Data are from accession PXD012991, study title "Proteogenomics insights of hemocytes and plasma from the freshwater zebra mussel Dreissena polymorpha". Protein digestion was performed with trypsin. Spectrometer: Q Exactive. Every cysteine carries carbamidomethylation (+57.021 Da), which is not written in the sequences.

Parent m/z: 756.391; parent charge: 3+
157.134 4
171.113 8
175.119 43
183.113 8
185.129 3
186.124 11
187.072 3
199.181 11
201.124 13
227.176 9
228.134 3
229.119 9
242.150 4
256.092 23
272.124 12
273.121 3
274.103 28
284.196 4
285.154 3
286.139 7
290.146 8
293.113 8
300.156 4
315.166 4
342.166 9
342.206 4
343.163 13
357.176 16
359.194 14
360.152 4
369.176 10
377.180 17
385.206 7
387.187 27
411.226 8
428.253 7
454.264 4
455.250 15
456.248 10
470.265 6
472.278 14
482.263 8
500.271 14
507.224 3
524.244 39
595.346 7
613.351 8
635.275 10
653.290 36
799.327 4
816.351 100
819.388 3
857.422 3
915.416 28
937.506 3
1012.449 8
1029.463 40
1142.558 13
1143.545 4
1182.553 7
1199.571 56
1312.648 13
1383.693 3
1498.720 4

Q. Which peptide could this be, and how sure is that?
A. GTDLLLGVDALGLNVYEFSDR - confident, 99%

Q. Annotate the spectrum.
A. 157.134 is AL-28 internal; 171.113 is LG internal; 175.119 is y1; 185.129 is AL internal; 187.072 is DA internal; 199.181 is LL-28 internal; 201.124 is DL-28 internal; 227.176 is LL internal; 228.134 is LN internal; 229.119 is DL internal; 242.150 is ALG internal; 256.092 is b3-18; 272.124 is GVD internal; 273.121 is y2-17; 274.103 is b3; 284.196 is LLG internal; 285.154 is GLN internal; 286.139 is VDA internal; 290.146 is y2; 293.113 is YE internal; 300.156 is DAL internal; 343.163 is GVDA internal; 357.176 is DALG internal; 359.194 is a4; 360.152 is y3-17; 369.176 is b4-18; 377.180 is y3; 385.206 is LGVD internal; 387.187 is b4; 472.278 is a5; 482.263 is b5-18; 500.271 is b5; 507.224 is y4-17; 524.244 is y4; 595.346 is b6-18; 613.351 is b6; 635.275 is y5-18; 653.290 is y5; 799.327 is y6-17; 816.351 is y6; 819.388 is y15-17^2; 915.416 is y7; 937.506 is b10-18; 1029.463 is y8; 1142.558 is y9; 1182.553 is y10-17; 1199.571 is y10; 1312.648 is y11; 1383.693 is y12; 1498.720 is y13

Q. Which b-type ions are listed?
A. b3, b4, b5 and b6.

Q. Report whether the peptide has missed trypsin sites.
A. None.